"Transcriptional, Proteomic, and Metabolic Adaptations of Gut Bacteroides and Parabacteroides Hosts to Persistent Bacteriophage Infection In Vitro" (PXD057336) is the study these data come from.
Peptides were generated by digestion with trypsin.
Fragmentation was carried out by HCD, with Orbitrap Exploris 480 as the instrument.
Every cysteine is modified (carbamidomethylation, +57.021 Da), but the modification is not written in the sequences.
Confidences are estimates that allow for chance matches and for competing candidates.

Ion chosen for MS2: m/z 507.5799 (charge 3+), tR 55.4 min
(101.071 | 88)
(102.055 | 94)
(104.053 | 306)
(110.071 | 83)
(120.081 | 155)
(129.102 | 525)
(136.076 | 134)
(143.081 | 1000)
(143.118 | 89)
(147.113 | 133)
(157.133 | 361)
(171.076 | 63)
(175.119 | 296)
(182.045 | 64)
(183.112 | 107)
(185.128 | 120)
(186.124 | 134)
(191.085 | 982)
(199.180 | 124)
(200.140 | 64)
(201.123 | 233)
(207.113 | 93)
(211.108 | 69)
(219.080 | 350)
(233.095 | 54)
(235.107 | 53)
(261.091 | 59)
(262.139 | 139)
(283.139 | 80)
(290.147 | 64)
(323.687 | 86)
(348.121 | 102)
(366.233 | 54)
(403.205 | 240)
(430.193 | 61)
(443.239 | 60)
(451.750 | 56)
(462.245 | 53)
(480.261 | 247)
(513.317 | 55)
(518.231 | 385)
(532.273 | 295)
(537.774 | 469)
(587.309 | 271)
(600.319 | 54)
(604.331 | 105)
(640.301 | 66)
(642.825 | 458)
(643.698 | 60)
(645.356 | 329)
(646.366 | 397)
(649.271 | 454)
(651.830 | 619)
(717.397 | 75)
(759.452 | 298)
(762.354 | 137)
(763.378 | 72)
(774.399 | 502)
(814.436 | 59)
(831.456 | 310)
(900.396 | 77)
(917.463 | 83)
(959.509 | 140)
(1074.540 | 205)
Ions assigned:
- y1 +R, 175.12
- y2 +D, 290.15
- y4 +EI, 532.27
- y5 +I, 645.36
- y6 +E, 774.40
- y7++ +K, 451.75
- y8 +G, 959.51
- y8++, 480.26
- y9 +D, 1074.54
- y9++, 537.77
- y10++ +V, 587.31
- y11++ +E, 651.83
- b2 +SM, 219.08
- b3 +E, 348.12
- y7-NH3++, 443.24
- y11-H2O++, 642.83
- a2, 191.09
- int. GK, 186.12
- int. ME-CO, 233.10
- int. ME, 261.09
- int. DGKE, 430.19
- Imm-E, 102.06
- Imm-M, 104.05
Proposed sequence: SMEVDGKEIEIDR
Est. probability: 99%
Competing matches: none
Modified residues: none
Monoisotopic mass: 1519.7188 Da
Error: -0.6 ppm
Backbone bonds with an ion: 10 of 12
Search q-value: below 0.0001
Residues the ladder does not order: S1-M2, E10-I11